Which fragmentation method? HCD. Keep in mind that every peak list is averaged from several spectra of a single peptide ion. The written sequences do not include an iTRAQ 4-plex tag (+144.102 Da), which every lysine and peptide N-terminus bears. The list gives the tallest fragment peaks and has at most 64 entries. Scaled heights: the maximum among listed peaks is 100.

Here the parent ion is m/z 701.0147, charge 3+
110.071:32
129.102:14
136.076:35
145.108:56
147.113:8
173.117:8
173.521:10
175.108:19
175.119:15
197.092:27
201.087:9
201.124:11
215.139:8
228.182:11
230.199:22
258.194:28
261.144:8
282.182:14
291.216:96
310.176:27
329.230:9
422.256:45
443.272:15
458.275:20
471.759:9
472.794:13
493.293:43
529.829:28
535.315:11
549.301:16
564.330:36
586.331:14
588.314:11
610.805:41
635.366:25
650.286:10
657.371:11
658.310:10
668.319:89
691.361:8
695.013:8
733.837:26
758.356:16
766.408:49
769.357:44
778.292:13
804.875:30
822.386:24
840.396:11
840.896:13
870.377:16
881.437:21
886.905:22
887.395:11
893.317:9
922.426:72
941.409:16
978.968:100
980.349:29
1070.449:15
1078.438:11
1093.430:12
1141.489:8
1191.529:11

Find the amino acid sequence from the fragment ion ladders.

A precursor at m/z 701.0147 with charge 3+ means a neutral mass of 2100.022 Da.

Series: y; read from: C-terminus; start: water plus a proton (19.018):
y1 291.216: +272.198 = K(+144.10)
y2 422.256: +131.040 = M
y3 493.293: +71.037 = A
y4 564.330: +71.037 = A
y5 635.366: +71.036 = A
y6 766.408: +131.042 = M
y7 881.437: +115.029 = D
MH+ - last y ion: 1219.59 = a gap that this step does not resolve

b series, read from the N-terminus, beginning at a proton (1.007):
b1 258.194: +257.187 = L/I with the terminal +144.10
b2 329.230: +71.036 = A
b3 458.275: +129.045 = E
b4 586.331: +128.056 = Q
b5 657.371: +71.040 = A

b 657.371 plus y 881.437 differs from the neutral mass plus two protons by 563.23 = a gap that this step does not resolve

These steps get as far as LAEQA{563.23}DMAAAMK, leaving the gaps open. L stands for leucine or isoleucine, which have the same mass.

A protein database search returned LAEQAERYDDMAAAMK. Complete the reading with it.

563.23 = ERYD (calculated 563.234)
Calculated mass 2100.022 Da; observed 2100.022 Da.

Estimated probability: 0.99
Peaks accounted for:
* 291.216 = y1+
* 422.256 = y2+
* 493.293 = y3+
* 564.330 = y4+
* 635.366 = y5+
* 766.408 = y6+
* 881.437 = y7+
* 658.310 = y10++
* 758.356 = y12++
* 822.386 = y13++
* 886.905 = y14++
* 922.426 = y15++
* 258.194 = b1+
* 329.230 = b2+
* 458.275 = b3+
* 586.331 = b4+
* 657.371 = b5+
* 471.759 = b7++
* 610.805 = b9++
* 668.319 = b10++
* 733.837 = b11++
* 769.357 = b12++
* 804.875 = b13++
* 840.396 = b14++
* 230.199 = a1+
* 695.013 = p-H2O+++
* 201.087 = int AE
* 136.076 = Imm-Y
* 145.108 = whole tag
* 840.896 = b14++ iso1
* 887.395 = y14++ iso1